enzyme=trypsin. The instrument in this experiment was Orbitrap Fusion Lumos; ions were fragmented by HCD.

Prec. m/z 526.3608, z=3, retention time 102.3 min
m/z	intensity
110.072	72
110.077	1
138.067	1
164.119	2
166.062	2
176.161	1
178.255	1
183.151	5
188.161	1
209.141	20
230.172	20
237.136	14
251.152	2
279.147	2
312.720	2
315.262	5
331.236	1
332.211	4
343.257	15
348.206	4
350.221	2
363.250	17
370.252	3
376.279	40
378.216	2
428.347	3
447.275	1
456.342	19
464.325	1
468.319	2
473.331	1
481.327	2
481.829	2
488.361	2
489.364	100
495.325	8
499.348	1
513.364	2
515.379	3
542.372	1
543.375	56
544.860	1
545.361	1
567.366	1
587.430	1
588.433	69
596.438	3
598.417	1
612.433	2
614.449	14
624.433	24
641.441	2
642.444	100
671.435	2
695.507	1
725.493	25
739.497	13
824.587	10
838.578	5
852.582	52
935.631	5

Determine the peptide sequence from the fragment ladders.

Neutral mass 1576.061 Da (precursor m/z 526.3608, 3+).

y series read C-terminus first; origin at water plus a proton (19.018):
y1 376.279: +357.261 = K(+229.16)
y2 489.364: +113.085 = L/I
y3 588.433: +99.069 = V
y4 725.493: +137.060 = H
y5 838.578: +113.085 = L/I
y6 935.631: +97.053 = P
From the end of the y ladder to the whole peptide (MH+): 641.44 = residues not identified by this step

b series, N-terminal residue first, counted from a proton (1.007):
b1 343.257: +342.250 = L/I with the terminal +229.16
b2 456.342: +113.085 = L/I
b3 543.375: +87.033 = S
b4 642.444: +99.069 = V
b5 739.497: +97.053 = P
b6 852.582: +113.085 = L/I

Result: (+229.16)-LISVPIHVLK(+229.16), 1576.048 Da (calculated). Note that the steps do not separate L from I.

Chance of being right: 0.99
Interpreted peaks:
* 376.279 = y1
* 489.364 = y2
* 588.433 = y3
* 725.493 = y4
* 363.250 = y4++
* 838.578 = y5
* 935.631 = y6
* 468.319 = y6++
* 343.257 = b1
* 456.342 = b2
* 543.375 = b3
* 642.444 = b4
* 739.497 = b5
* 852.582 = b6
* 495.325 = b7++
* 544.860 = b8++
* 624.433 = b4-H2O
* 315.262 = a1
* 428.347 = a2
* 515.379 = a3
* 614.449 = a4
* 824.587 = a6
* 209.141 = int HV-CO
* 237.136 = int HV
* 251.152 = int IH
* 348.206 = int PIH
* 350.221 = int IHV
* 447.275 = int VPIH
* 110.072 = imm(H)
* 230.172 = whole tag
* 545.361 = b8++ 13C